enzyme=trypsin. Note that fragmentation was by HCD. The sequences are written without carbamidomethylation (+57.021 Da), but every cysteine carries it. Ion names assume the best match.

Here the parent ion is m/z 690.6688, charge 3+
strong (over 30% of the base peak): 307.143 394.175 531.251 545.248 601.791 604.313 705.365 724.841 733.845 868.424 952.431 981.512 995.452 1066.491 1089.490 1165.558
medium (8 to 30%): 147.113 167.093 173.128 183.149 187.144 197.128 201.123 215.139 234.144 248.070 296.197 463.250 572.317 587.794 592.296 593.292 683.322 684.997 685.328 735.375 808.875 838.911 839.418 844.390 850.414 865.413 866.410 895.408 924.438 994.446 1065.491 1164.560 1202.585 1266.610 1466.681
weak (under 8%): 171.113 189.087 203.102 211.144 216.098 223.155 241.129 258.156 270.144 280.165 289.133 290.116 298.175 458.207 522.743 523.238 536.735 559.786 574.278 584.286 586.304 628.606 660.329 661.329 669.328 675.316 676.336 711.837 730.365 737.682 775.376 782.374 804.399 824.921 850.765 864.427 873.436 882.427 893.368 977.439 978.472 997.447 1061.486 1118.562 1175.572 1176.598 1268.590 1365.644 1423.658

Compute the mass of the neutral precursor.
In daltons, 2068.985, from (m/z − 1.00728) × 3.

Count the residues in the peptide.
Length: 17 residues.

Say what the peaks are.
  147.11 y1 +K
  307.14 y2 +C
  394.18 y3 +S
  604.31 y5 +PI
  705.37 y6 +T
  868.42 y7 +Y
  981.51 y8 +I
  1118.56 y9 +H
  559.79 y9²⁺
  258.16 b2 +TR
  572.32 b5 +SLN
  735.38 b6 +Y
  895.41 b7 +C
  952.43 b8 +G
  1089.49 b9 +H
  545.25 b9²⁺
  601.79 b10²⁺ +I
  1365.64 b11 +Y
  683.32 b11²⁺
  1466.68 b12 +T
  733.85 b12²⁺
  782.37 b13²⁺ +P
  838.91 b14²⁺ +I
  882.43 b15²⁺ +S
  289.13 y2-H2O
  290.12 y2-NH3
  586.30 y5-H2O
  850.41 y7-H2O
  241.13 b2-NH3
  536.74 b9-NH3²⁺
  724.84 b12-H2O²⁺
  924.44 a8
  685.00 precursor-NH3³⁺
  173.13 internal-SL-CO
  183.15 internal-PI-CO
  201.12 internal-SL
  211.14 internal-PI
  248.07 internal-SC
  280.17 internal-PIS-H2O
  298.18 internal-PIS
  458.21 internal-PISC
  685.33 precursor-NH3³⁺ isotope
  839.42 b14²⁺ isotope

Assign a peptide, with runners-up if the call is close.
TRSLNYCGHIYTPISCK (confidence 0.99)
Further peaks fit a co-eluting peptide: ITVAECIETQSK [z=2] - b2 215.14, y2 234.14, y4 463.25, y5 592.30, y7 865.41, y8 994.45, y9 1065.49, y10 1164.56